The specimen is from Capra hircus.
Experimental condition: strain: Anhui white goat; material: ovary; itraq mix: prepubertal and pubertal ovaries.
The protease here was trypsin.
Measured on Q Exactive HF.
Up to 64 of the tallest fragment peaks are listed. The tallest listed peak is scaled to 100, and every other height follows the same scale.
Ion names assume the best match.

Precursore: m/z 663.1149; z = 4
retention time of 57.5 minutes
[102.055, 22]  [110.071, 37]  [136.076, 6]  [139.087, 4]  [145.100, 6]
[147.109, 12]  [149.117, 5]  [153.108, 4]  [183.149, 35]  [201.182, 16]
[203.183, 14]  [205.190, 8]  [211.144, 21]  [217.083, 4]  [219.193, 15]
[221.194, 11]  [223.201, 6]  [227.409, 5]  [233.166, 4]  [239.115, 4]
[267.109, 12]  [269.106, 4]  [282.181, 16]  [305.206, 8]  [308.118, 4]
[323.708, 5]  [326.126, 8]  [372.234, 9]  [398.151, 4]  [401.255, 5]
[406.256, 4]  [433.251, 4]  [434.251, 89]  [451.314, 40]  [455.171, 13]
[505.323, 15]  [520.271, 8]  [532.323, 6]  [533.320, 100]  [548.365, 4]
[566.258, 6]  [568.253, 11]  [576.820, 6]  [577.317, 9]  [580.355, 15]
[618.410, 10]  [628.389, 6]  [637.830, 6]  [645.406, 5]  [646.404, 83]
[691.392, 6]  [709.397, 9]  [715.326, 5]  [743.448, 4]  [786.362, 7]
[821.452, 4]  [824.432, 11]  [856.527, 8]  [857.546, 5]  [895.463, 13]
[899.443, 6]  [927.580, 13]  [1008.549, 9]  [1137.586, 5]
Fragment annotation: {"451.314": "y1+", "580.355": "y2+", "709.397": "y3+", "824.432": "y4+", "895.463": "y5+", "1008.549": "y6+", "1137.586": "y7+", "637.830": "y8++", "434.251": "b1+", "533.320": "b2+", "646.404": "b3+", "743.448": "b4+", "856.527": "b5+", "927.580": "b6+", "821.452": "b12++", "691.392": "y3-H2O+", "628.389": "b3-H2O+", "406.256": "a1+", "505.323": "a2+", "618.410": "a3+", "183.149": "internal-LP-CO", "211.144": "internal-LP", "267.109": "internal-HE", "269.106": "internal-MH", "282.181": "internal-PLA", "326.126": "internal-GMH", "455.171": "internal-GMHE", "102.055": "immonium E", "110.071": "immonium H"}
Proposed peptides:
- (+304.21)-EVLPLAFLGMHEIADEEK(+304.21) - almost certain
Formula: C106[13C]14H193N27[15N]2O35S | Calculated monoisotopic mass: 2648.4345 Da | Precursor mass error: -1.5 ppm | Share of listed intensity explained: 72% | Bonds covered: 14 of 17 | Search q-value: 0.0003 | Neutral mass: 2648.430 Da | Stretches of unproven order: F7-M10